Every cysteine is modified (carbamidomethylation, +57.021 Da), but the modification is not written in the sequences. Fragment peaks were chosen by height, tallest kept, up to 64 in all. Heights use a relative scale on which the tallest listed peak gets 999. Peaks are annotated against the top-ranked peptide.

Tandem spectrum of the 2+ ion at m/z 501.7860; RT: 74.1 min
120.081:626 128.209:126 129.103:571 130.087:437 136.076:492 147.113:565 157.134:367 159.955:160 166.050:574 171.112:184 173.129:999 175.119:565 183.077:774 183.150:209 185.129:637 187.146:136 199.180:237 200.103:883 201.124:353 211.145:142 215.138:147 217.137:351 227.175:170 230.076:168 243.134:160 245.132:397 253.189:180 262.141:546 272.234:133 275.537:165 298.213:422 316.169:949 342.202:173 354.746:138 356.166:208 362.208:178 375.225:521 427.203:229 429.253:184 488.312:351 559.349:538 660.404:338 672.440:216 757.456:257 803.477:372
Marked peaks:
147.113: y_1
262.141: y_2
375.225: y_3
488.312: y_4
559.349: y_5
672.440: y_6
803.477: y_7
200.103: b_2
129.103: y_1-H2O
130.087: y_1-NH3
183.077: b_2-NH3
427.203: b_4-NH3
298.213: LAL internal
316.169: MLA internal
342.202: LLD internal
429.253: MLAL internal
Peptide candidates:
1) AQMLALLDK (0.99)
Molecular formula: C44H79N11O13S | Monoisotopic mass: 1001.5580 Da | Matched intensity: 47% | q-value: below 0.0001 | Species: Proteus mirabilis | Order not shown by the fragments: A1-Q2

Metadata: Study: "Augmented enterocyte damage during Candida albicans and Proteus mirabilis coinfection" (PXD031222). The study covers Candida albicans and Proteus mirabilis HI4320. Experimental condition: strain: HI4320; medium: KBM cell culture medium; treatment: none (unconditioned medium); time: 5 h. Protease used: trypsin. Acquired on Q Exactive HF.